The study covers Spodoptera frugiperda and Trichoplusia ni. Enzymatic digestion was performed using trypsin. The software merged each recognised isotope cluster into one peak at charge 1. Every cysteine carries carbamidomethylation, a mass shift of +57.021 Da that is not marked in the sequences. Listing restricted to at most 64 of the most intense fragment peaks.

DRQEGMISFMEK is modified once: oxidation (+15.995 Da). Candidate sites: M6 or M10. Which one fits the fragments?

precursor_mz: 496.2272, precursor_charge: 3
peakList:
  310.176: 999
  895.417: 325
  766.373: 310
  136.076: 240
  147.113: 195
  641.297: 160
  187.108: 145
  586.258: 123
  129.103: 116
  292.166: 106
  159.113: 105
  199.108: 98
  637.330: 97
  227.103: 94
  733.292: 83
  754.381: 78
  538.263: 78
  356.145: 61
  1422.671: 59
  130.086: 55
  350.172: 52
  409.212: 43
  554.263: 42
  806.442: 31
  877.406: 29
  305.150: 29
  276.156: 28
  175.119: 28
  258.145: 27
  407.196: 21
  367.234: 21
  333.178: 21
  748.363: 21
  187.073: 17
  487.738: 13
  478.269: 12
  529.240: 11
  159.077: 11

Agreement with y5 at 641.297, b6 at 733.292 and y6 at 754.381 is found for M6 but not for M10. Answer: M6 (DRQEGM[+15.9949]ISFMEK).

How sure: 99%
Matched peaks: y1 (147.113), y2 (276.156), y3 (407.196), y4 (554.263), y5 (641.297), y6 (754.381), b4 (529.240), b5 (586.258), b6 (733.292), y1-H2O (129.103), y1-NH3 (130.086), y2-H2O (258.145)